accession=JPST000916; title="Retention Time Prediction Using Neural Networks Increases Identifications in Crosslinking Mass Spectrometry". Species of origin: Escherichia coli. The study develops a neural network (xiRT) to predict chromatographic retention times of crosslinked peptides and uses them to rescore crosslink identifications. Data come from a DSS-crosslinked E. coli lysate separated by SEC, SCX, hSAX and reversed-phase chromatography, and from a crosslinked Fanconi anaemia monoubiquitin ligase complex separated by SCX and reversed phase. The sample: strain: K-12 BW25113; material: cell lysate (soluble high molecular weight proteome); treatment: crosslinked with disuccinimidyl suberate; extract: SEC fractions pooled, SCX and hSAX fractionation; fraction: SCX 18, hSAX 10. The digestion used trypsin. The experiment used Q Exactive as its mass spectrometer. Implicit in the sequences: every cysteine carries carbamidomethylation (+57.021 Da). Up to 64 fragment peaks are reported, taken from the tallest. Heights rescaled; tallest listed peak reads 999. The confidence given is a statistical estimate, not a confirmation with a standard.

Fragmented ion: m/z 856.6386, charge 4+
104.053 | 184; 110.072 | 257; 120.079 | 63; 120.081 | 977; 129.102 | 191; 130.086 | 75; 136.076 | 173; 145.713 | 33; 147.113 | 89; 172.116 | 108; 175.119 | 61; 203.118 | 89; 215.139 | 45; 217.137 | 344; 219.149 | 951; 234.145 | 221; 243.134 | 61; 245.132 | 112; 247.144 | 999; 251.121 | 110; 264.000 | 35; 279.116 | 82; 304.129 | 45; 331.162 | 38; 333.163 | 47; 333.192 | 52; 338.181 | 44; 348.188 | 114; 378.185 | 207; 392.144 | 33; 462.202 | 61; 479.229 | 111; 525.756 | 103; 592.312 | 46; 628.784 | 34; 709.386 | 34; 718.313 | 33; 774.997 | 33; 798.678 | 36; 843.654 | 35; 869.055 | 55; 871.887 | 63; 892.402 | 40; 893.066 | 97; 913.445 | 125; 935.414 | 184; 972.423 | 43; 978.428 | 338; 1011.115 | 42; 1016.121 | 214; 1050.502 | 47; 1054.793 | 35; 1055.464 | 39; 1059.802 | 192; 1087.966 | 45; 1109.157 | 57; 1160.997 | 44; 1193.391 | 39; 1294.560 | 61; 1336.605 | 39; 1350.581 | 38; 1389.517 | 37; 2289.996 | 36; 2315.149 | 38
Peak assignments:
147.11 y1+ +K
234.15 y2+ +S
348.19 y3+ +N
479.23 y4+ +M
592.31 y5+ +I
913.45 y8+ +GTY
1050.50 y9+ +H
525.76 y9++
871.89 y15++
892.40 y23+++
935.41 y24+++ +E
978.43 y25+++ +E
1016.12 y26+++ +I
1059.80 y27+++ +M
247.14 b2+ +VF
378.19 b3+ +M
129.10 y1-H2O+
130.09 y1-NH3+
331.16 y3-NH3+
462.20 y4-NH3+
219.15 a2+
215.14 internal-IE-CO
217.14 internal-MI-CO
243.13 internal-IE
245.13 internal-MI
251.12 internal-FM-CO
279.12 internal-FM
392.14 internal-FED
104.05 M immonium
110.07 H immonium
120.08 F immonium
136.08 Y immonium
Candidate: VFMIEEAQRPGEYMTAFEDEHGTYIMNSK [99%]
PTMs: none; Monoisotopic mass: 3422.5257 Da; Matched intensity: 82%; Cleavages seen: 13 of 28; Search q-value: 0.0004